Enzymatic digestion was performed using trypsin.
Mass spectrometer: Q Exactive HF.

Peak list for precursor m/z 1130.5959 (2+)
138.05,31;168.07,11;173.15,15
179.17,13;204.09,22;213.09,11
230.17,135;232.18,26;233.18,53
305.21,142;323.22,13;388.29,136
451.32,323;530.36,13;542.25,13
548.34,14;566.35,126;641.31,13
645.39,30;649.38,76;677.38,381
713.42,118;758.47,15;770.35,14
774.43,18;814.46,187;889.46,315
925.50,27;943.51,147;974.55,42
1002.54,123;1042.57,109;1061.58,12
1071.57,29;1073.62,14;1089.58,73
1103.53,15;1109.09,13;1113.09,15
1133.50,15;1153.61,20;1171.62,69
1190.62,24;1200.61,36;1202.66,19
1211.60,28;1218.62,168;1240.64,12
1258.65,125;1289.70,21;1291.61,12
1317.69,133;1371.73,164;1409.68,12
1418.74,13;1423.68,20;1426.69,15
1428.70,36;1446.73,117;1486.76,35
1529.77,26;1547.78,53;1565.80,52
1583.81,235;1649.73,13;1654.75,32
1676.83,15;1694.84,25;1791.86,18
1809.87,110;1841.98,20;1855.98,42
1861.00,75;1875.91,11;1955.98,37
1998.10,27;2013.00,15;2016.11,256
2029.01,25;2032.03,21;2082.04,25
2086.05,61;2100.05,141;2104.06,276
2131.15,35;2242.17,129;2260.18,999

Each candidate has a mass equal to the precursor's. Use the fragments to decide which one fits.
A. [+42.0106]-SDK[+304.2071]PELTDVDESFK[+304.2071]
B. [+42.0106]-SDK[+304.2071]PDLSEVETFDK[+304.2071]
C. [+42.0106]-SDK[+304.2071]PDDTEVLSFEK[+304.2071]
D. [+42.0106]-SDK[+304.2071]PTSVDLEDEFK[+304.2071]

Answer: B

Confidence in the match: 0.99
Peak assignments:
2260.18  prec
677.38  b3
451.32  y1
889.46  b5
2016.11  y12
1583.81  y11
814.46  y4
1218.62  b8
1371.73  y9
943.51  y5
305.21  whole tag
1317.69  b9
566.35  y2
1258.65  y8
1002.54  b6
713.42  y3
1446.73  b10
1809.87  b13
1042.57  y6
649.38  a3
1089.58  b7
1171.62  y7
1547.78  b11
1565.80  y11-H2O
974.55  a6
1200.61  b8-H2O
2131.15  y13
1486.76  y10
645.39  internal DK[+304.2071]P
1071.57  b7-H2O
925.50  y5-H2O
1998.10  y12-H2O
1529.77  b11-H2O
1694.84  b12
1190.62  a8
1289.70  a9
1153.61  y7-H2O
1791.86  b13-H2O
774.43  b4
1676.83  b12-H2O
758.47  internal K[+304.2071]PDL
548.34  y2-H2O
1418.74  a10
542.25  internal PDLSE
641.31  internal PDLSEV
530.36  internal K[+304.2071]P
1240.64  y8-H2O
1061.58  a7
213.09  internal PD